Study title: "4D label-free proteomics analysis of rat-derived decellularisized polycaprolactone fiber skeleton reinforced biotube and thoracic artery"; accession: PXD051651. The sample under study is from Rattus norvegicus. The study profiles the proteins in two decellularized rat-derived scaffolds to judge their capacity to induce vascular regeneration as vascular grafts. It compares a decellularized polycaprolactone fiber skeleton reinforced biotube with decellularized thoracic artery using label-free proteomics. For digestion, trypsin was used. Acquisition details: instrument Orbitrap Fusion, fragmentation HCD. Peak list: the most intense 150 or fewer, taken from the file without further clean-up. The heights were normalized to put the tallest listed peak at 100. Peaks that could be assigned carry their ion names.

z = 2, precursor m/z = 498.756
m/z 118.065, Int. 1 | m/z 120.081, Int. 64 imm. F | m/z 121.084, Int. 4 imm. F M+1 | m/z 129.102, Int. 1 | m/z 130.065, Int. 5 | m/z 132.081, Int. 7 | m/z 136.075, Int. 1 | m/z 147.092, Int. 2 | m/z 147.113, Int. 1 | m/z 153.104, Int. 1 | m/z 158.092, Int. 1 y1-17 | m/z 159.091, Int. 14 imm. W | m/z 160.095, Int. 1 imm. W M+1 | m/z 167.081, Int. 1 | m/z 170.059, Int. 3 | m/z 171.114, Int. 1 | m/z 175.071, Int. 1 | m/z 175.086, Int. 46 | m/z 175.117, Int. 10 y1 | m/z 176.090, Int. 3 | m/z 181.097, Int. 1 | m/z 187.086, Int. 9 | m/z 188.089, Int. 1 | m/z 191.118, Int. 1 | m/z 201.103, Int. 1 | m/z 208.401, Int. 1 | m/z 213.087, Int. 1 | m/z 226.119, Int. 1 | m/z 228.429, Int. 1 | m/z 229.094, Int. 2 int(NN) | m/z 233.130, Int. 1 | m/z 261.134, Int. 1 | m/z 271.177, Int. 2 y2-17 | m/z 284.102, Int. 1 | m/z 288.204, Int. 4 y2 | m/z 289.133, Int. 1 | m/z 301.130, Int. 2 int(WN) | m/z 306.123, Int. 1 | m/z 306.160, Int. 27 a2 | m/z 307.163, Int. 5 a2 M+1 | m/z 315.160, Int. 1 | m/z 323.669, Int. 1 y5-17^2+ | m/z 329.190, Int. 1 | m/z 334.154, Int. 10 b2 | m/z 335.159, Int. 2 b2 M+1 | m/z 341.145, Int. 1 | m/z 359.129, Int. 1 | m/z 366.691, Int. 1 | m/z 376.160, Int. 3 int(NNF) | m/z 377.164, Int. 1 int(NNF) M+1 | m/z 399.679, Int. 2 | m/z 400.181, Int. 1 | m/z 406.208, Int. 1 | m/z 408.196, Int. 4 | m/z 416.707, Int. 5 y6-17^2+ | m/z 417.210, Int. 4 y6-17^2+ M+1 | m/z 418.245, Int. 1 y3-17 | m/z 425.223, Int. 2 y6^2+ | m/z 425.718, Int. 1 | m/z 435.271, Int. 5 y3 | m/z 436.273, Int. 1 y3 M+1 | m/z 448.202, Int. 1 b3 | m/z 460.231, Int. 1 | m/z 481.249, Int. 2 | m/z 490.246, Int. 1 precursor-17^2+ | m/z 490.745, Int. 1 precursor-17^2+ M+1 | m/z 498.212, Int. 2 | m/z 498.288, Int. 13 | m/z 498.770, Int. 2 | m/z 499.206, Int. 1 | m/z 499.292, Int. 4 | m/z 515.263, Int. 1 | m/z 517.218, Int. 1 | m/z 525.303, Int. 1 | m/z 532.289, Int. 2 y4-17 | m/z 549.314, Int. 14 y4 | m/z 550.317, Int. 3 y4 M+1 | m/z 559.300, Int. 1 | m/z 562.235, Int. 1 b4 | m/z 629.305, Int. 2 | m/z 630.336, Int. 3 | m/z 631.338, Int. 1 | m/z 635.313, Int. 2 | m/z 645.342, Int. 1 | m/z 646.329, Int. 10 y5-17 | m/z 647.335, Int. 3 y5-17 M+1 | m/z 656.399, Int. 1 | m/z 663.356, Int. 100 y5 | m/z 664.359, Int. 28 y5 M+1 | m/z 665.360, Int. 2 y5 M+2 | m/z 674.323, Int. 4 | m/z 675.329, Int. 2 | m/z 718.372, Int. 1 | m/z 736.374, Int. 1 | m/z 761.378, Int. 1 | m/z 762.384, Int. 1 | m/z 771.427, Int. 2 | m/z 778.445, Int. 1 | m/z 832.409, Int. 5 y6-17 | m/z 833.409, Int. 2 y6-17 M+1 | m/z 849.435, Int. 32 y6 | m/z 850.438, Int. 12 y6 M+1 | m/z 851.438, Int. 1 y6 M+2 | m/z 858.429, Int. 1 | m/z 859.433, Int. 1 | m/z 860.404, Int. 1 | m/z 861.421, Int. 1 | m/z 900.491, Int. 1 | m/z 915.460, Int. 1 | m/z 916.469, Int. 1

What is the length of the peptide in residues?
7 residues long.

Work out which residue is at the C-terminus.
That is arginine (R).

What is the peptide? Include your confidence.
FWNNFLR
Confidence: 0.99
Other possibilities: none found

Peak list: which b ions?
b2, b3 and b4.

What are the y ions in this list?
y1, y2, y3, y4, y5 and y6.